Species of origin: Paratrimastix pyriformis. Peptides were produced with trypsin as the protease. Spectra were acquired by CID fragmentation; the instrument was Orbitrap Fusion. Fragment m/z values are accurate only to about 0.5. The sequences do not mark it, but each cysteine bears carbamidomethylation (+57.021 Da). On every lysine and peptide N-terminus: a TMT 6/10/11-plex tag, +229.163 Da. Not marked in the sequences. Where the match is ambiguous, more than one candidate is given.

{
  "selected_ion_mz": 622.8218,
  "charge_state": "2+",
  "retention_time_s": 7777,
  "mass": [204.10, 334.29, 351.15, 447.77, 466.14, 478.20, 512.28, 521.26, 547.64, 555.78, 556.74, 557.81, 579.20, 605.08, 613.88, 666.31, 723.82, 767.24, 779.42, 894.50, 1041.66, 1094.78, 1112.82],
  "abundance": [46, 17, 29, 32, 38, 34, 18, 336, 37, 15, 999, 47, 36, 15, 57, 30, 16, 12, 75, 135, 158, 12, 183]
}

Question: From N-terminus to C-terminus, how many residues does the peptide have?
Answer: 9 residues in total.

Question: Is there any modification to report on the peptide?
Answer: Modifications to report: none.

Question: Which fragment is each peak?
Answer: 204.10 y2+ +AN | 351.15 y3+ +F | 466.14 y4+ +D | 478.20 b2+ +TF | 779.42 b5+ +TSL | 894.50 b6+ +D | 1041.66 b7+ +F | 613.88 precursor-H2O++

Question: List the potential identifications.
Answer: TFTSLDFAN
Est. probability: 0.99